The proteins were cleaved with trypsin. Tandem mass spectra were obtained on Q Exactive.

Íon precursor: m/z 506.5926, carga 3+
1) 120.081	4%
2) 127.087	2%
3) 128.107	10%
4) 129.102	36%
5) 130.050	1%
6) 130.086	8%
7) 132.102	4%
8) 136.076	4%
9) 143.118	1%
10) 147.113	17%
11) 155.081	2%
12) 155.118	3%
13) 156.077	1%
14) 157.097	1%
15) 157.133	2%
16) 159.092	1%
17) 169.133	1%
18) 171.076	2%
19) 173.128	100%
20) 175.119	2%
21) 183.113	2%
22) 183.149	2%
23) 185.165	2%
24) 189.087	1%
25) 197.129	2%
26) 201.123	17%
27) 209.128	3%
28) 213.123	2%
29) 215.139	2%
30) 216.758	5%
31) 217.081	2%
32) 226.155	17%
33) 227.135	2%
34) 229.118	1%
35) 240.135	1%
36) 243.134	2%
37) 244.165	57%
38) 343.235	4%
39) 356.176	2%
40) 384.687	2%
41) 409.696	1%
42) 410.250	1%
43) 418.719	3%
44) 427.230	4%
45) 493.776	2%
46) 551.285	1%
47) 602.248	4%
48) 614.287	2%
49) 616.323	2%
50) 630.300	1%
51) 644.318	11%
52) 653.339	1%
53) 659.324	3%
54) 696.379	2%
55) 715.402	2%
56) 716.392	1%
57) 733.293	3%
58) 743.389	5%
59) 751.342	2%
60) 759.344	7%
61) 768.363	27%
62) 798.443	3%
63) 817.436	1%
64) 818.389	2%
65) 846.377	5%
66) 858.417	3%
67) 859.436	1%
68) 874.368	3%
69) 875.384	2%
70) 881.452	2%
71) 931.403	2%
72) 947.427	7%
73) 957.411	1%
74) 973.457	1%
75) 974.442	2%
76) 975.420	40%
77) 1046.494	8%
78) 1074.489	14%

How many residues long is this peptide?
Length: 13 residues.

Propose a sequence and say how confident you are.
TVTDDNRMLEVPK - almost certain

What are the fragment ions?
ion	m/z
y1	147.113
y2	244.165
y3	343.235
y8++	493.776
y9++	551.285
y11++	659.324
b2	201.123
b9	1046.494
y1-H2O	129.102
y1-NH3	130.086
y2-H2O	226.155
b2-H2O	183.113
a2	173.128
internal VP-CO	169.133
internal TD-CO	189.087
internal VP	197.129
internal LE-CO	215.139
internal TD	217.081
internal EV	229.118
internal LE	243.134

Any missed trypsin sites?
The peptide has 1, after R7.

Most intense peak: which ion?
At m/z 173.128 the ion is a2, which denotes the first 2 residues (TV), charge 1+, minus CO.

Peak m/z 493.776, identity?
For m/z 493.776, the assignment is y8++: the last 8 residues (NRMLEVPK), charge 2+.

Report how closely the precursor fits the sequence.
The error is +0.3 ppm relative to the theoretical m/z of 506.5925.